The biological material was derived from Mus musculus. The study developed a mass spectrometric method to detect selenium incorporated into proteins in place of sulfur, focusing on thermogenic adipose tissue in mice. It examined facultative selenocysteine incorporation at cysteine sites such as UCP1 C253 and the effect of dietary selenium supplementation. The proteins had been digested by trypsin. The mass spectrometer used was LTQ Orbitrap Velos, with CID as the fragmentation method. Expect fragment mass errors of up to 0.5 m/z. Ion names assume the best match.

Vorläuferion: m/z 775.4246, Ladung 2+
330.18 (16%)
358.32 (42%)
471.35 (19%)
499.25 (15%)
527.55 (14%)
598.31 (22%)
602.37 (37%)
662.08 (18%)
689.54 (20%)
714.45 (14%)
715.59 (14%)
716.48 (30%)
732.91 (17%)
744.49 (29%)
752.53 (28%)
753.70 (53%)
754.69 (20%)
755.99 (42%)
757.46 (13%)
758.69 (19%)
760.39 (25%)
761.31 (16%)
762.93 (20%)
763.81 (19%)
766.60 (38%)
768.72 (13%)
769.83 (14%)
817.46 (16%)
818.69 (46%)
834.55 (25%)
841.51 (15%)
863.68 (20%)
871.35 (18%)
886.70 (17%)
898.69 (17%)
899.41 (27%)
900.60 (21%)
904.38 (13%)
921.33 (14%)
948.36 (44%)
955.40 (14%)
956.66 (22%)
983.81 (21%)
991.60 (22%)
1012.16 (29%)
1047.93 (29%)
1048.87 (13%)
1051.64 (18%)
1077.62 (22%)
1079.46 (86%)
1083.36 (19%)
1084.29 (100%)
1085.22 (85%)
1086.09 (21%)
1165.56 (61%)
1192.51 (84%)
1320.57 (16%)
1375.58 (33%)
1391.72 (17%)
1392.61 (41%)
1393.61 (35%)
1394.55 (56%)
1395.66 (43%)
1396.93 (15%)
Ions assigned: 330.18 = a(1), 358.32 = b(1), 471.35 = b(2), 499.25 = y(4), 602.37 = b(3), 716.48 = b(4), 766.60 = precursor-H2O^2, 817.46 = b(5), 834.55 = y(7), 904.38 = b(6), 948.36 = y(8), 1051.64 = b(7), 1079.46 = y(9), 1165.56 = b(8), 1192.51 = y(10), 1375.58 = b(10)
Leading candidate: (tmt)-QIMNTSFNPLR
Probability: 0.99
Mods: a TMT 6/10/11-plex tag on the N-terminus | Chemical formula: C65[13C]4H113N18[15N]O19S | Calculated mass: 1548.8285 Da | Explained intensity: 32% | Cleavages seen: 9 of 10 | Protein: Lipase maturation factor 1 (Lmf1, Q3U3R4) | Position in protein: 393-403 | Organism: Mus musculus | Order taken from the database: P9-L10